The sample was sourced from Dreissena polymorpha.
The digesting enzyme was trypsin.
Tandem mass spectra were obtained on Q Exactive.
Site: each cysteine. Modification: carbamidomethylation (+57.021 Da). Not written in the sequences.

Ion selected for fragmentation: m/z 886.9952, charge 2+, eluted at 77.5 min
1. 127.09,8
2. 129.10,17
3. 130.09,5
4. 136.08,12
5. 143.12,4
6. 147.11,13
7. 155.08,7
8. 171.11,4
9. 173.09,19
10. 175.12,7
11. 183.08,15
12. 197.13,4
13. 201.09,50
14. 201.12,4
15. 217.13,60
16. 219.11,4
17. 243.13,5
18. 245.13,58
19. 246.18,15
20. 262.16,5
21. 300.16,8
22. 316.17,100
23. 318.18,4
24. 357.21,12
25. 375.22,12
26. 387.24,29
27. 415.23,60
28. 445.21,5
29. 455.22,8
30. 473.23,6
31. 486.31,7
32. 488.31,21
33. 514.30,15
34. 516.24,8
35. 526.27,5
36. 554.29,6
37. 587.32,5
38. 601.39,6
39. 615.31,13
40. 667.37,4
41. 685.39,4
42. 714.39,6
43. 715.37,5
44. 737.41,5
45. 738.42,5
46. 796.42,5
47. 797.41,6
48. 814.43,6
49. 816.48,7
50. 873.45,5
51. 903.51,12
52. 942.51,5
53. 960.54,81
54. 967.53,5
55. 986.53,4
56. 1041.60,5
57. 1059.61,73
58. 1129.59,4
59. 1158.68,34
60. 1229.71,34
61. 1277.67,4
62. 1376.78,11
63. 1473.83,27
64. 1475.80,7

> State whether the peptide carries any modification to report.
No, none to report.

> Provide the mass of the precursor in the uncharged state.
Using (m/z − 1.00728) × 2, the mass is 1771.976 Da.

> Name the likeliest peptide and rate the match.
EAVPFAVVGSNTIIEVK [almost certain, 99%]

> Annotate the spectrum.
* 147.11 = y1 +K
* 246.18 = y2 +V
* 375.22 = y3 +E
* 488.31 = y4 +I
* 601.39 = y5 +I
* 816.48 = y7 +NT
* 903.51 = y8 +S
* 960.54 = y9 +G
* 1059.61 = y10 +V
* 1158.68 = y11 +V
* 1229.71 = y12 +A
* 1376.78 = y13 +F
* 1473.83 = y14 +P
* 201.09 = b2 +EA
* 300.16 = b3 +V
* 615.31 = b6 +PFA
* 129.10 = y1-H2O
* 130.09 = y1-NH3
* 357.21 = y3-H2O
* 1041.60 = y10-H2O
* 183.08 = b2-H2O
* 526.27 = b5-H2O
* 173.09 = a2
* 587.32 = a6
* 143.12 = internal-AV-CO
* 171.11 = internal-AV
* 197.13 = internal-VP
* 217.13 = internal-PF-CO
* 219.11 = internal-FA
* 243.13 = internal-IE
* 245.13 = internal-PF
* 316.17 = internal-PFA
* 415.23 = internal-AVPF
* 514.30 = internal-PFAVV

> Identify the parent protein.
Septin (DPMN_013762, A0A9D4N610), residues 288 to 304.

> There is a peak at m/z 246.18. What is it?
The identity of the m/z 246.18 peak is y2: the last 2 residues (VK), charge 1+.